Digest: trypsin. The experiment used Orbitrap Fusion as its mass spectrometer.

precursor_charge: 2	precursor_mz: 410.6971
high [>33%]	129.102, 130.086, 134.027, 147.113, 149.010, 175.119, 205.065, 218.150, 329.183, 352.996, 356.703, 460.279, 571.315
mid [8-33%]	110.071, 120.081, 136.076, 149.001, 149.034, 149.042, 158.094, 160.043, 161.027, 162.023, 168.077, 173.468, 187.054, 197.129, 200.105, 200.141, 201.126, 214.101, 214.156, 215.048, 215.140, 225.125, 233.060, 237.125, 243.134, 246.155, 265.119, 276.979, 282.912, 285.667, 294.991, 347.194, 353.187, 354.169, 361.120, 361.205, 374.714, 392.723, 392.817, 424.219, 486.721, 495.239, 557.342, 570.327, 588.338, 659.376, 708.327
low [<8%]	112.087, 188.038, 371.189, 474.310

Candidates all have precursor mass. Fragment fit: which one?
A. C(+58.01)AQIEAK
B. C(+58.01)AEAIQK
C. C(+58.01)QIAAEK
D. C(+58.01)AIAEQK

Result: A, C(+58.01)AQIEAK.

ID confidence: near certain
Identified fragments: y1-18 (129.10), y1-17 (130.09), a1 (134.03), y1 (147.11), internal AQ (200.11), y2-18 (200.14), y2-17 (201.13), a2 (205.07), b2-18 (215.05), internal IE-28 (215.14), y2 (218.15), internal IE-18 (225.13), b2 (233.06), internal IE (243.13), y5-18^2 (285.67), y3-18 (329.18), y3 (347.19), b3 (361.12), y4 (460.28), y5-18 (570.33), y5-17 (571.32), y5 (588.34), y6 (659.38)